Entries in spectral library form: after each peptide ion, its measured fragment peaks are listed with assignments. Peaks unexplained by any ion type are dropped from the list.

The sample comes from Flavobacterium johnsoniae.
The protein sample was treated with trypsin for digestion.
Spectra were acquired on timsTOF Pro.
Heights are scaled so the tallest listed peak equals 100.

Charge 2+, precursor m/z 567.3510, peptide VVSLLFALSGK
935.5660,100 "y9+"
622.3510,40 "y6+"
735.4490,38 "y7+"
475.2860,30 "y5+"
848.5260,28 "y8+"
268.1650,15 "b3-H2O+"
404.2470,7 "y4+"
494.3240,5 "b5-H2O+"
Probability: 0.99